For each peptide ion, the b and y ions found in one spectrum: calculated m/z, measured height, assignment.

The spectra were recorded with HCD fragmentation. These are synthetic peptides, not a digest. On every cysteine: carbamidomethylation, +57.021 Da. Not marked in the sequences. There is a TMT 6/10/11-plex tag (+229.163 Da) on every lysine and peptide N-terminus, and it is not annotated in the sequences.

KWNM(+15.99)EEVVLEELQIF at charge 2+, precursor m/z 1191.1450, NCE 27
166.09 3 y1+
279.17 2 y2+
407.23 3 y3+
520.31 1 y4+
587.43 3 b1+
696.37 10 b7++
745.91 28 b8++
773.51 1 b2+
802.45 23 b9++
866.97 34 b10++
887.55 1 b3+
891.48 1 y7+
931.49 79 b11++
988.03 54 b12++
1052.06 100 b13++
1108.61 37 b14++
1163.63 1 b5+
1292.67 2 b6+
1391.74 4 b7+
1490.81 5 b8+
1603.89 2 b9+
1732.93 1 b10+

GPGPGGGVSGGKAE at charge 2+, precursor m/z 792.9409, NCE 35
287.19 97 b1+
384.24 10 b2+
441.27 55 b3+
538.32 3 b4+
572.81 27 y11++
576.36 8 y3+
595.34 14 b5+
601.32 9 y12++
633.38 13 y4+
649.85 100 y13++
652.36 13 b6+
683.90 77 b12++
690.40 27 y5+
709.38 13 b7+
719.41 66 b13++
777.43 53 y6+
808.45 24 b8+
876.50 8 y7+
895.48 11 b9+
933.52 14 y8+
952.50 5 b10+
990.54 13 y9+
1009.53 4 b11+
1047.56 7 y10+
1144.62 26 y11+
1201.64 10 y12+
1298.69 24 y13+

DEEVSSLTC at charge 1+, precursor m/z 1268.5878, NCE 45
179.05 11 y1+
280.10 6 y2+
345.20 100 b1+
474.24 90 b2+
603.28 87 b3+
702.35 16 b4+
789.38 10 b5+
876.41 2 b6+

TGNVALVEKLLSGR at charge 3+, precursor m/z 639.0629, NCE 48
175.12 55 y1+
232.14 19 y2+
319.17 27 y3+
331.22 26 b1+
388.24 22 b2+
432.26 20 y4+
451.80 11 y6++
502.28 100 b3+
516.32 4 y7++
545.34 14 y5+
565.86 4 y8++
601.35 58 b4+
622.40 4 y9++
657.92 4 y10++
672.39 60 b5+
685.92 12 b9++
707.45 2 y11++
742.47 4 b10++
785.47 28 b6+
792.99 3 y13++
871.03 4 b13++
884.54 10 b7+
902.60 8 y6+
1013.58 8 b8+
1031.64 9 y7+
1130.71 7 y8+
1243.79 5 y9+
1314.83 6 y10+

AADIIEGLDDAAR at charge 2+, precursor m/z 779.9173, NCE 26
175.12 24 y1+
246.16 4 y2+
301.21 25 b1+
317.19 84 y3+
372.24 15 b2+
432.22 66 y4+
487.27 100 b3+
547.25 6 y5+
600.36 22 b4+
660.33 2 y6+
713.44 21 b5+
717.35 35 y7+
842.48 32 b6+
846.40 10 y8+
899.50 6 b7+
959.48 9 y9+
1012.59 4 b8+
1072.56 31 y10+
1127.61 18 b9+
1187.59 5 y11+
1242.64 20 b10+
1258.63 7 y12+
1313.68 2 b11+
1384.72 4 b12+

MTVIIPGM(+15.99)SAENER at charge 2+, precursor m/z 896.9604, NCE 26
175.12 22 y1+
304.16 2 y2+
361.21 42 b1+
418.20 14 y3+
462.26 31 b2+
503.72 2 y9++
561.33 58 b3+
618.28 5 y5+
674.41 100 b4+
705.32 8 y6+
909.37 4 y8+
941.57 2 b7+
1006.43 98 y9+
1088.60 3 b8+
1119.51 28 y10+
1175.64 2 b9+
1232.59 25 y11+
1331.66 12 y12+
1375.72 3 b11+
1432.71 18 y13+
1618.80 6 b13+

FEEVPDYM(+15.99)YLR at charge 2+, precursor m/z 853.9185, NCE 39
175.12 46 y1+
288.20 11 y2+
377.24 25 b1+
451.27 12 y3+
506.28 36 b2+
635.32 100 b3+
734.39 89 b4+
761.37 8 y5+
831.45 3 b5+
946.47 56 b6+
973.44 3 y7+
1109.54 13 b7+
1256.57 2 b8+

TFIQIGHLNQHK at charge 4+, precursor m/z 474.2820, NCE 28
257.17 10 y2++
321.20 1 y3++
331.22 5 b1+
335.86 9 y6+++
354.87 13 y7+++
376.28 26 y1+
378.22 4 y4++
392.57 8 y8+++
434.76 18 y5++
472.95 2 y10+++
478.29 77 b2+
503.29 32 y6++
506.95 3 b11+++
513.33 14 y2+
513.80 5 b7++
531.80 100 y7++
570.34 2 b8++
588.35 66 y8++
591.37 56 b3+
627.36 7 b9++
641.39 4 y3+
652.38 10 y9++
691.39 11 b10++
719.43 42 b4+
755.44 9 y4+
832.51 4 b5+
868.52 4 y5+
889.53 3 b6+

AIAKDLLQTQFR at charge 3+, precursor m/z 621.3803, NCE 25
175.12 17 y1+
301.21 9 b1+
322.19 2 y2+
414.29 5 b2+
421.80 7 b4++
479.31 100 b5++
535.85 19 b6++
592.39 18 b7++
656.42 12 b8++
679.35 4 y5+
689.41 2 y9++
706.95 5 b9++
724.92 6 y10++
770.98 8 b10++
781.47 7 y11++
792.44 3 y6+
844.51 10 b11++
905.52 20 y7+
1020.55 2 y8+

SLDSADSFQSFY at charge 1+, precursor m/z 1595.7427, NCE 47
317.20 65 b1+
430.29 20 b2+
545.31 100 b3+
632.35 20 b4+
703.38 5 b5+
818.41 32 b6+
905.44 5 b7+

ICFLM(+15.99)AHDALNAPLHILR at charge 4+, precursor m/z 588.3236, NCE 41
175.12 87 y1+
269.68 58 y4++
288.20 43 y2+
343.25 27 b1+
374.75 8 y6++
401.29 65 y3+
503.28 48 b2+
523.83 10 y9++
538.35 100 y4+
559.35 20 y10++
617.30 95 b8++
650.35 48 b3+
651.43 32 y5+
652.82 58 b9++
709.36 28 b10++
748.48 73 y6+
763.44 42 b4+
766.38 37 b11++
819.52 18 y7+
910.47 10 b5+
933.56 15 y8+
981.51 13 b6+

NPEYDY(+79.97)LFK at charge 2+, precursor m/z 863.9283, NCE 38
344.21 100 b1+
376.28 40 y1+
441.27 4 b2+
523.34 22 y2+
570.31 17 b3+
636.43 10 y3+
692.33 2 y8++
733.37 5 b4+
848.40 18 b5+
879.46 13 y4+
994.48 6 y5+
1091.43 5 b6+
1157.55 6 y6+
1204.51 3 b7+
1351.58 2 b8+
1383.64 10 y8+

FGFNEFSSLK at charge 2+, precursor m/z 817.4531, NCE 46
376.28 85 y1+
377.24 88 b1+
434.26 100 b2+
489.36 26 y2+
576.39 24 y3+
581.33 47 b3+
663.42 20 y4+
695.37 60 b4+
810.49 10 y5+
824.41 47 b5+
939.53 3 y6+
971.48 13 b6+
1053.58 2 y7+
1058.51 7 b7+
1145.55 2 b8+

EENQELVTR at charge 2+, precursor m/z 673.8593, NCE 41
175.12 52 y1+
276.17 13 y2+
359.21 26 b1+
375.24 8 y3+
488.26 22 b2+
488.32 27 y4+
602.30 33 b3+
617.36 6 y5+
730.36 49 b4+
745.42 8 y6+
859.40 100 b5+
972.48 34 b6+
988.51 20 y8+
1071.55 6 b7+